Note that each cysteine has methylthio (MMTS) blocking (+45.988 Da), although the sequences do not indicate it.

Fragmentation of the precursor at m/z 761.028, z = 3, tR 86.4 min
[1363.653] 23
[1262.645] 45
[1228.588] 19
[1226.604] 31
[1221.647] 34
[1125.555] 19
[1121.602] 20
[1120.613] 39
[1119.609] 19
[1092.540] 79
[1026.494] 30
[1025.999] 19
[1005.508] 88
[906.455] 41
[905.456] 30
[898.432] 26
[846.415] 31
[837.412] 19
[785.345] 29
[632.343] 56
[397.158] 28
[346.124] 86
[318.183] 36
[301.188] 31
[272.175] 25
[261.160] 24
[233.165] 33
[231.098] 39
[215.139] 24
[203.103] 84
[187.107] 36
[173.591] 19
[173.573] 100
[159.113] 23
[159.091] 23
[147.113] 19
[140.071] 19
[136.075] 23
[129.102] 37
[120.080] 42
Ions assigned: y_1 (147.11); y_3 (397.16); y_7 (785.35); y_8 (898.43); y_10 (1125.56); y_11 (1226.60); y_12 (1363.65); y_15^2 (846.42); y_18^2 (1026.00); b_2 (231.10); b_3 (346.12); y_1-18 (129.10); y_15-18^2 (837.41); a_2 (203.10); y_18^2 13C (1026.49)
Interpretation: TEDMISQLHTNLLGSMLTCK
Assignment confidence: 0.99
Mods: only the fixed ones
Formula: C94H161N25O32S4
Calculated mass: 2280.0622 Da
Intensity explained: 36%
Backbone bonds with an ion: 10 of 19
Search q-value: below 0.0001
Species: Mus musculus

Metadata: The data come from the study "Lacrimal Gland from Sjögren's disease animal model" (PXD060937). The sample was prepared from Mus musculus. Sample conditions: material: lacrimal gland; strain: BALB/c; health: healthy control; time: 38 weeks of age; extract: urea lysate, S-Trap tryptic digest. The peptides come from proteins digested with trypsin. Instrument used: Orbitrap Fusion ETD. Fragmentation used: HCD.